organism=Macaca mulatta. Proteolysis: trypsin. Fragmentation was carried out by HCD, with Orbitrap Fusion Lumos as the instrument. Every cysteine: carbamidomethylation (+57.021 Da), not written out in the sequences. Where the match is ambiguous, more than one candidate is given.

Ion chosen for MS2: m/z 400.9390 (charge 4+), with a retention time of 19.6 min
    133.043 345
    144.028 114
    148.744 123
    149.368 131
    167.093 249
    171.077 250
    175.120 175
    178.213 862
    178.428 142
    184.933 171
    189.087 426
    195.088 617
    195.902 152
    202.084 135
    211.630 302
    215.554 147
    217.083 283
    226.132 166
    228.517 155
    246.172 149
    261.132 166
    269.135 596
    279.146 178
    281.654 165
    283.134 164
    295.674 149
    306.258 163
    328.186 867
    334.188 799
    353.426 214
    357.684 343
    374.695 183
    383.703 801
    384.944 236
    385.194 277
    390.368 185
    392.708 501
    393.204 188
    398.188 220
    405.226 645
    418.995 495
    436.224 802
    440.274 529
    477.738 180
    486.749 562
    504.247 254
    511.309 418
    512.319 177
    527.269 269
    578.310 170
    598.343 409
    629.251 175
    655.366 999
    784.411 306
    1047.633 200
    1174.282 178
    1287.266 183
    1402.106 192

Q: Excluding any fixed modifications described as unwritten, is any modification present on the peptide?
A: Modified: yes (oxidation on M1).

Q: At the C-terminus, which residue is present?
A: It is lysine (K).

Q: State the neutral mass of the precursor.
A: 1599.727 Da. Working: subtract the proton mass 1.00728 from the m/z, then multiply by 4.

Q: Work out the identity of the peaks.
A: {"y3 +HRK": 440.274, "y4 +A": 511.309, "y5 +S": 598.343, "y6 +G": 655.366, "y6^2": 328.186, "y7 +E": 784.411, "y7^2": 392.708, "y8^2 +S": 436.224, "y9^2 +T": 486.749, "b3 +M(+15.99)LH": 398.188, "b5 +AC": 629.251, "y7-18^2": 383.703, "y9-18^2": 477.738, "b3-64": 334.188, "b4-64": 405.226, "C(cam) immonium": 133.043}

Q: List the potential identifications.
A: M(+15.99)LHACTSEGSAHRK
Confidence: 99%

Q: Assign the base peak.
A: It is y6 at m/z 655.366: the last 6 residues (GSAHRK), charge 1+.

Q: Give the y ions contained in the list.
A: y3, y4, y5, y6, y7, y8 and y9.